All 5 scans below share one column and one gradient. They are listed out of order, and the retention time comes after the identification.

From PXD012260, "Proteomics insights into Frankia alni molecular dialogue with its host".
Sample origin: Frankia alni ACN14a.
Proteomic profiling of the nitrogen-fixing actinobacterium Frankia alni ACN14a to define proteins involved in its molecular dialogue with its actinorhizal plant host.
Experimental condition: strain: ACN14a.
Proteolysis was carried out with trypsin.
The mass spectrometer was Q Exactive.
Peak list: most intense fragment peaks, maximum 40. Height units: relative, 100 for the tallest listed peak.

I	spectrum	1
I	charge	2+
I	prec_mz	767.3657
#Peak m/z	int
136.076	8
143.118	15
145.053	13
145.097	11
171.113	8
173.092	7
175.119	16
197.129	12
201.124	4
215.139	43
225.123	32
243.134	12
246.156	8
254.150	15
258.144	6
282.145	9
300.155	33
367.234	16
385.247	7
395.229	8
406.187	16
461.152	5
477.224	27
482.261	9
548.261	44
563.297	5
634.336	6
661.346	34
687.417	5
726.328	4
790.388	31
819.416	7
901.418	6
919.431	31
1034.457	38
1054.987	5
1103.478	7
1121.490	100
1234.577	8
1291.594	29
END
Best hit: ELGLSDEELAAC(cam)AR
Assignment confidence: 99%
Matched peaks: 143.12 [int. LG-CO], 171.11 [int. LG], 175.12 [y1], 201.12 [int. LS], 215.14 [a2], 225.12 [b2-H2O], 243.13 [b2], 246.16 [y2], 258.14 [int. GLS], 282.15 [b3-H2O], 300.16 [b3], 395.23 [b4-H2O], 406.19 [y3], 461.15 [int. SDEE], 477.22 [y4], 482.26 [b5-H2O], 548.26 [y5], 661.35 [y6], 726.33 [b7-H2O], 790.39 [y7], 901.42 [y8-H2O], 919.43 [y8], 1034.46 [y9], 1103.48 [y10-H2O], 1121.49 [y10], 1234.58 [y11], 1291.59 [y12]
Retention time: 44.5 min

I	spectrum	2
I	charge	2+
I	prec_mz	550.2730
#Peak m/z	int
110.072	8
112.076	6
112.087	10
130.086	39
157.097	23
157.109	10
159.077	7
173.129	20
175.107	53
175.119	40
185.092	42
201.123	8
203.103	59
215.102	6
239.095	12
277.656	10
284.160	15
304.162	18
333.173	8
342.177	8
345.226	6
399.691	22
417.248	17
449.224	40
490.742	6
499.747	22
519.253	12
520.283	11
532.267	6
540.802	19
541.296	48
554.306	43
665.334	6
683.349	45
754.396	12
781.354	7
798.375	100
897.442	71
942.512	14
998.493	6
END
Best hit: TTVDEHLER
Assignment confidence: 99%
Matched peaks: 110.07 [imm H], 112.09 [imm R-NH3], 157.11 [y1-H2O], 173.13 [int. TV-CO], 175.11 [a2], 175.12 [y1], 185.09 [b2-H2O], 201.12 [int. TV], 203.10 [b2], 215.10 [int. VD], 277.66 [y4 2+], 284.16 [b3-H2O], 304.16 [y2], 333.17 [y5-H2O 2+], 342.18 [y5 2+], 399.69 [y6 2+], 417.25 [y3], 449.22 [y7 2+], 490.74 [y8-H2O 2+], 499.75 [y8 2+], 554.31 [y4], 665.33 [y5-H2O], 683.35 [y5], 781.35 [y6-NH3], 798.38 [y6], 897.44 [y7], 998.49 [y8]
Retention time: 16.0 min

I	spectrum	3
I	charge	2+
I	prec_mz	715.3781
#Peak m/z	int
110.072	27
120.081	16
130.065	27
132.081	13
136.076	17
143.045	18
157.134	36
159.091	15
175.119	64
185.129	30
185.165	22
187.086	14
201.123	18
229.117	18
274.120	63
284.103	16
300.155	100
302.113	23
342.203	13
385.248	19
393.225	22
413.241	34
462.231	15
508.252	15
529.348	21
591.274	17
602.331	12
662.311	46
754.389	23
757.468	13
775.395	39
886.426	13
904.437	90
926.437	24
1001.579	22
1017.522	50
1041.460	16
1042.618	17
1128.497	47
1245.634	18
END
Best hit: ALDLIELAETADR
Assignment confidence: 99%
Matched peaks: 157.13 [a2], 175.12 [y1], 185.13 [b2], 201.12 [int. LD-CO], 229.12 [int. LD], 300.16 [b3], 342.20 [int. LDL], 385.25 [a4], 413.24 [b4], 462.23 [y4], 591.27 [y5], 662.31 [y6], 775.40 [y7], 886.43 [y8-H2O], 904.44 [y8], 1017.52 [y9], 1245.63 [y11]
Retention time: 57.5 min

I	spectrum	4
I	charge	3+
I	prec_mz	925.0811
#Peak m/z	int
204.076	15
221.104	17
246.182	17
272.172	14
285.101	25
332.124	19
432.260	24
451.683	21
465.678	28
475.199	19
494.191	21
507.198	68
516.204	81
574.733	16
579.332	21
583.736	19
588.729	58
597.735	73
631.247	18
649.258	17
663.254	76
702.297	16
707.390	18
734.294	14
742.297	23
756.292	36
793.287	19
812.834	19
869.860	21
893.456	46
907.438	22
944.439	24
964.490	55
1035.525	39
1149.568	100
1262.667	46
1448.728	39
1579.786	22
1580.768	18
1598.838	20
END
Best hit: HM(ox)NGYSSHTYMWINAAGEQFWVK
Assignment confidence: 99%
Matched peaks: 221.10 [b2-CH4SO], 246.18 [y2], 285.10 [b2], 432.26 [y3], 465.68 [b8 2+], 507.20 [b9-H2O 2+], 516.20 [b9 2+], 579.33 [y4], 588.73 [b10-H2O 2+], 597.74 [b10 2+], 663.25 [b11 2+], 707.39 [y5], 756.29 [b12 2+], 793.29 [b7], 812.83 [b13 2+], 869.86 [b14 2+], 893.46 [y7], 964.49 [y8], 1035.53 [y9], 1149.57 [y10], 1262.67 [y11], 1448.73 [y12], 1579.79 [y13]
Retention time: 51.7 min

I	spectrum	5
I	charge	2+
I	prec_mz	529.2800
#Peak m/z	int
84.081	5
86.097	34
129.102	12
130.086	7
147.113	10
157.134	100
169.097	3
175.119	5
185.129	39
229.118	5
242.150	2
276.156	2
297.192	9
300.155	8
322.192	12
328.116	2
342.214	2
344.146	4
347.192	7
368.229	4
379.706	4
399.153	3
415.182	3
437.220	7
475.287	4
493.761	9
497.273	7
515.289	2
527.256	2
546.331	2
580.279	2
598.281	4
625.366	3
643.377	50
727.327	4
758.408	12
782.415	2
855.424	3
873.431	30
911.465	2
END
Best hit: ALDDPAKAEK
Assignment confidence: 99%
Matched peaks: 84.08 [imm K-NH3], 86.10 [imm L/I], 129.10 [y1-H2O], 130.09 [y1-NH3], 147.11 [y1], 157.13 [a2], 169.10 [int. PA], 185.13 [b2], 229.12 [int. LD], 276.16 [y2], 297.19 [int. PAK], 300.16 [b3], 322.19 [y6 2+], 328.12 [int. DDP], 344.15 [int. LDD], 347.19 [y3], 368.23 [int. PAKA], 379.71 [y7 2+], 399.15 [int. DDPA], 415.18 [b4], 437.22 [y8 2+], 475.29 [y4], 493.76 [y9 2+], 497.27 [int. PAKAE], 546.33 [y5], 625.37 [y6-H2O], 643.38 [y6], 758.41 [y7], 855.42 [y8-H2O], 873.43 [y8]
Retention time: 13.0 min